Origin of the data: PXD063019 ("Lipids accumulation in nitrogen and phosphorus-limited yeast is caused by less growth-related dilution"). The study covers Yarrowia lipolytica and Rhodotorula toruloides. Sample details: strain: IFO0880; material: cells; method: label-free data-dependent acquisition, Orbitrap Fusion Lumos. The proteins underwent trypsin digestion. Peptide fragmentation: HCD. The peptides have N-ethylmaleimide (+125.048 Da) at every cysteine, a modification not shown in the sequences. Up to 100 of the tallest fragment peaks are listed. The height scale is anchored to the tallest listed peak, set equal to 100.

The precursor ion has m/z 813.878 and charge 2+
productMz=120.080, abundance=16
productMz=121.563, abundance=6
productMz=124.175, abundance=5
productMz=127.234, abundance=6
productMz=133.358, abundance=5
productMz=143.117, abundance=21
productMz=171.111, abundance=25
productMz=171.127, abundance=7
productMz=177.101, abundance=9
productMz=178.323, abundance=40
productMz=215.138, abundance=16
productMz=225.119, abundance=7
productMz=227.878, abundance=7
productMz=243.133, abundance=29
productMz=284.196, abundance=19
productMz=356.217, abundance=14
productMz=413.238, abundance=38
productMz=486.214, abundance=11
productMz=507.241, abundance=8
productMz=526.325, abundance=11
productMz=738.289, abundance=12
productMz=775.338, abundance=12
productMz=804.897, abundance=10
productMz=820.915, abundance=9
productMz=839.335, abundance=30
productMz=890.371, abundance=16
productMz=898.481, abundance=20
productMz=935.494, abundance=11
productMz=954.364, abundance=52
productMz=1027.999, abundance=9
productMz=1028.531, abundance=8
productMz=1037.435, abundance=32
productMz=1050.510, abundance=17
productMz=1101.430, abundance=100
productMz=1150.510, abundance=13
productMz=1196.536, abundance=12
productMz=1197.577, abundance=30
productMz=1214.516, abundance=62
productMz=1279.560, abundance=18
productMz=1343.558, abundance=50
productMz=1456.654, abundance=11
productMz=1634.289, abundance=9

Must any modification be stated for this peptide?
Yes, it has oxidation on M10.

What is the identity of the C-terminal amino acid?
Arginine [R].

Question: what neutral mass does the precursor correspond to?
Using (m/z − 1.00728) × 2, the mass is 1625.741 Da.

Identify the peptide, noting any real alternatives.
AVIELFDTCM[+15.9949]TSR
Probability correct: 99%

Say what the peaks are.
1101.43 is y(8), 1214.52 is y(9), 954.36 is y(7), 1343.56 is y(10), 413.24 is b(4), 1037.44 is y(8)-CH4SO, 839.34 is y(6), 243.13 is IE internal, 171.11 is b(2), 143.12 is a(2), 284.20 is b(3), 1279.56 is y(10)-CH4SO, 215.14 is IE-CO internal, 890.37 is y(7)-CH4SO, 120.08 is imm F, 356.22 is IEL internal, 1150.51 is y(9)-CH4SO, 775.34 is y(6)-CH4SO, 738.29 is y(5), 526.33 is b(5), 1456.65 is y(11)

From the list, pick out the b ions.
b2, b3, b4 and b5.

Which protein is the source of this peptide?
RHTO0S03e05864g1_1 (RHTO0S_03e05864g, A0A061AM36, Rhodotorula toruloides), residues 764 to 776 (other genes whose proteins hold it: 1).

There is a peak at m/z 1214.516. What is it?
m/z: 1214.516 | Ion: y(9) | Description: the last 9 residues (LFDTCMTSR), charge 1+

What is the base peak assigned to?
m/z 1101.430 is labelled y(8), which refers to the last 8 residues (FDTCMTSR), charge 1+.